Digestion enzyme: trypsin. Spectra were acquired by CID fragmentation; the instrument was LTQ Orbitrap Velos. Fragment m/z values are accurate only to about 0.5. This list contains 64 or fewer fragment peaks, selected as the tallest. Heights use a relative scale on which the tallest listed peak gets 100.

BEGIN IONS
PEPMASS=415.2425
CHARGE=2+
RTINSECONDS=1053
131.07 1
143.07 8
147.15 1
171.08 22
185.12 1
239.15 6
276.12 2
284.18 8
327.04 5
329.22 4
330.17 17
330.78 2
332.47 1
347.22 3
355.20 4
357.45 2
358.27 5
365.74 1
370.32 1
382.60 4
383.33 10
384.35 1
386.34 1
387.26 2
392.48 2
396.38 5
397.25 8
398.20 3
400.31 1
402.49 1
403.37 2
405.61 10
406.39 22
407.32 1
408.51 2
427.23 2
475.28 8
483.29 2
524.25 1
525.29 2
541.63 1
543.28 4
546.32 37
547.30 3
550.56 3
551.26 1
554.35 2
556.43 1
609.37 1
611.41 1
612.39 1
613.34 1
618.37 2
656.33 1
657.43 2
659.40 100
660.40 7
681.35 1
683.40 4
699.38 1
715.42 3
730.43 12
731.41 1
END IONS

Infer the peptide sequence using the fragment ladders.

Precursor m/z 415.2425, charge 2+, neutral mass 828.470 Da.

y ladder, read from the C-terminal end, beginning with water plus a proton (19.018):
y ion 347.22: +328.20 = a stretch that the mass alone does not identify
y ion 475.28: +128.06 = K/Q
y ion 546.32: +71.04 = A
y ion 659.40: +113.08 = L/I
y ion 730.43: +71.03 = A
From the final y ion to the full peptide (MH+): 99.05 = V

b fragments, read from the N-terminus, starting with one proton (1.007):
b2 171.08: +170.07 = a gap, perhaps A + V, or G + L/I
b3 284.18: +113.10 = L/I
b4 355.20: +71.02 = A
b ion 683.40: +328.20 = a stretch that the mass alone does not identify
Interval from the last b ion to the full peptide (MH+ less H2O): 128.07 = K/Q

Given the precursor mass, the b ion at 683.40 and the y ion at 347.22 break bonds that are 200.13 apart: a gap, perhaps A + E, or C + P, or L/I + S, or T + V

These singly charged ions give only part of the sequence: VALA(K/Q)[200.13](K/Q). L is written for L/I.

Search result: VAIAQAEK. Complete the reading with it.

200.13 Da is AE, whose residues add up to 200.080.
Calculated mass 828.471 Da; observed 828.470 Da.

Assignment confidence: 99%
Fragment matches:
143.07	a2
171.08	b2
284.18	b3
329.22	y3-H2O
330.17	y3-NH3 or y6^2
347.22	y3
355.20	b4
406.39	precursor-H2O^2
475.28	y4
546.32	y5
547.30	y5 isotope
659.40	y6
660.40	y6 isotope
683.40	b7
730.43	y7
731.41	y7 isotope